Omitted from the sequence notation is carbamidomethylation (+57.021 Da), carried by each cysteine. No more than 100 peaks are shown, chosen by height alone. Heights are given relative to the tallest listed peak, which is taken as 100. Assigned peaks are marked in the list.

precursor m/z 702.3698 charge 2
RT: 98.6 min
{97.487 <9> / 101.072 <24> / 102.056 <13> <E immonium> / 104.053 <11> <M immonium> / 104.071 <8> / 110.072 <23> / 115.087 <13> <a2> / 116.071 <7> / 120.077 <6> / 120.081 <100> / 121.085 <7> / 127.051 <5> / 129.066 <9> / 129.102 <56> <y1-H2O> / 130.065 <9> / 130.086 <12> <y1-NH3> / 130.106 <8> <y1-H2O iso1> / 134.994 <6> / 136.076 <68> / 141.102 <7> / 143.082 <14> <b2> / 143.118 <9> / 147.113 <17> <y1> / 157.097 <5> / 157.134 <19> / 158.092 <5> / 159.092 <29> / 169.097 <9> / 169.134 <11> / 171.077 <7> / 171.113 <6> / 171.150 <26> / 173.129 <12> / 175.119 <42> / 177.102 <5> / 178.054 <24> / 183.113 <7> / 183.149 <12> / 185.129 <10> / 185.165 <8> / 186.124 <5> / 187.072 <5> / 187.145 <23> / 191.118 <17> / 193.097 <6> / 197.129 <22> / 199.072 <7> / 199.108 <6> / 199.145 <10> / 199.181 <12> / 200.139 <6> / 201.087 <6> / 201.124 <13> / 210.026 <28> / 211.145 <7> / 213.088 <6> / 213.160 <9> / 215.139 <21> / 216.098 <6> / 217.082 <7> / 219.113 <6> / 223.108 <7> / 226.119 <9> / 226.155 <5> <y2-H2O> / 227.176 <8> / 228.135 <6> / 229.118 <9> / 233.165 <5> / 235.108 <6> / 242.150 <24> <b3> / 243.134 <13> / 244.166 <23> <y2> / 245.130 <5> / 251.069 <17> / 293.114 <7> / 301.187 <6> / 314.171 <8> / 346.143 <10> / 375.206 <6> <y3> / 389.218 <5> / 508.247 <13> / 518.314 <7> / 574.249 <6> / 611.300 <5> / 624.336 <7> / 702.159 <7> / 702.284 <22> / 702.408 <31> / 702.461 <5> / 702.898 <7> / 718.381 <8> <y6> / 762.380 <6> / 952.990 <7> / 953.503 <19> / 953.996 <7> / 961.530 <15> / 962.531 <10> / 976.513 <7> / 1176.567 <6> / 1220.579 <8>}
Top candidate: AAVVDMVLETMPK, 90%
Mods: none
Elemental formula: C61H106N14O19S2
Calculated monoisotopic mass: 1402.7200 Da
Mass error: +3.6 ppm
Share of listed intensity explained: 16%
Cleavages seen: 6 of 12
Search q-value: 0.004
Neutral mass: 1402.725 Da
Order not fixed by the main ion series: V4-V7, L8-T10

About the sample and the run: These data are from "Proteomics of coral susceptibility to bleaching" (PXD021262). Sample conditions: organism: Montipora capitata; material: coral tissue and skeletal matrix. The protein sample was treated with trypsin for digestion. Which instrument and fragmentation? Q Exactive and HCD.